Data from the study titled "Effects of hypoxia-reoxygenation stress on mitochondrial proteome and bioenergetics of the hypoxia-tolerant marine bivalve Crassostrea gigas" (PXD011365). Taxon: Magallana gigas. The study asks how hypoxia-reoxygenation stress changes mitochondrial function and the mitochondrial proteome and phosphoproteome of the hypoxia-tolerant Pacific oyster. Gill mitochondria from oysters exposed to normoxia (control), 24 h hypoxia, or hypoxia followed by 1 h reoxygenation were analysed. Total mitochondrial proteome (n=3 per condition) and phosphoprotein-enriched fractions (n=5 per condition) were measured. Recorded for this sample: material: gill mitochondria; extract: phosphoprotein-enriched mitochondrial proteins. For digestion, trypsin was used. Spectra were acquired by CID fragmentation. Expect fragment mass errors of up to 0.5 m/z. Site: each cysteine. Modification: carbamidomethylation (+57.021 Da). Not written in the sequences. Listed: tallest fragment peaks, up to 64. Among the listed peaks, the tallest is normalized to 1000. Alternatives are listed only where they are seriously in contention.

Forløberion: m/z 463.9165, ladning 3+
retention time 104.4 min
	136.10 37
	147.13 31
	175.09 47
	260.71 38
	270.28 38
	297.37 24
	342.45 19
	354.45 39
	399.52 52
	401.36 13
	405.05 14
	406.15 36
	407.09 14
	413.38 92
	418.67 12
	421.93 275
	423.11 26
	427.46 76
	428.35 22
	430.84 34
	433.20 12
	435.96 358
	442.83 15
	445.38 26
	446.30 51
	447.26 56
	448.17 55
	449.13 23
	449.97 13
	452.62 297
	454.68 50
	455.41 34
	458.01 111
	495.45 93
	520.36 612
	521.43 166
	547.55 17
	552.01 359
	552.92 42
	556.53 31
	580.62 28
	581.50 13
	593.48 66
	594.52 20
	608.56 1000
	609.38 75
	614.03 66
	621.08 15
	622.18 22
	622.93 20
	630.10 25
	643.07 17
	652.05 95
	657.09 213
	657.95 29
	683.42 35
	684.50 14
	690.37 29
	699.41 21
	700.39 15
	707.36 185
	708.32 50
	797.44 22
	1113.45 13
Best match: DILSASIPGFDVR
Estimated confidence: about even, 50%
Measured neutral mass: 1388.728 Da
Fragment ions: y1 at 175.09, y5²⁺ at 297.37, precursor-H2O³⁺ at 458.01, y5 at 593.48, y5 iso1 at 594.52, b12²⁺ at 608.56, y6 at 690.37, b8 at 797.44